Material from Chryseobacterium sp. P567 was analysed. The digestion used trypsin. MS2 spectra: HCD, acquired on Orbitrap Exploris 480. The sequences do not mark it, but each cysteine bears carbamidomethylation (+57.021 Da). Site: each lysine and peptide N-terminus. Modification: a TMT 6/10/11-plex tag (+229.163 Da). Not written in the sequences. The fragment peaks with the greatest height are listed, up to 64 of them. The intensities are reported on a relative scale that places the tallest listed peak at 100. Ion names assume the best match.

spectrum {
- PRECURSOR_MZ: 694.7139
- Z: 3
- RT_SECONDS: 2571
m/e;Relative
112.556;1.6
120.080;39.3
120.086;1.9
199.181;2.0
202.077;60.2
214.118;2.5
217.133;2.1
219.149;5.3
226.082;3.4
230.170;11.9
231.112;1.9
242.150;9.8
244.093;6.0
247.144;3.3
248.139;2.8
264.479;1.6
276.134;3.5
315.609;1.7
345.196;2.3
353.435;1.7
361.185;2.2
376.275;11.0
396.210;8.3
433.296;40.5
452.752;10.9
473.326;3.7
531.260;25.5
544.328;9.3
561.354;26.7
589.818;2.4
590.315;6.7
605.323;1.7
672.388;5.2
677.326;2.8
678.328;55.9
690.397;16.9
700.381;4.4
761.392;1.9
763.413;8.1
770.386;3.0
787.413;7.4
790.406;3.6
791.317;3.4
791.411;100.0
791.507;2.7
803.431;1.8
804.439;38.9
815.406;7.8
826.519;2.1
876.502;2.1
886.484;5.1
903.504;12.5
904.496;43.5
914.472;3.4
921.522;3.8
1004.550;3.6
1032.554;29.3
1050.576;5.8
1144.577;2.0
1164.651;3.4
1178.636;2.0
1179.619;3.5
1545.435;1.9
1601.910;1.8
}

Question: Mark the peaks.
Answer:
376.275	y1 +K
433.296	y2 +G
561.354	y3 +Q
690.397	y4 +E
804.439	y5 +N
903.504	y6 +V
1050.576	y7 +F
1178.636	y8 +Q
589.818	y8(2+)
345.196	b1 +D
531.260	b3 +AD
678.328	b4 +F
791.411	b5 +L
904.496	b6 +L
1032.554	b7 +Q
1179.619	b8 +F
544.328	y3-NH3
672.388	y4-H2O
787.413	y5-NH3
886.484	b6-H2O
763.413	a5
876.502	a6
214.118	internal-VN
219.149	internal-FV-CO
226.082	internal-NE-H2O
242.150	internal-LQ
244.093	internal-NE
247.144	internal-FV
248.139	internal-QF-CO
276.134	internal-QF
361.185	internal-FVN
120.080	F immonium
230.170	cleaved tag

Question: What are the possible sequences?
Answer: DADFLLQFVNEQGK (very strong)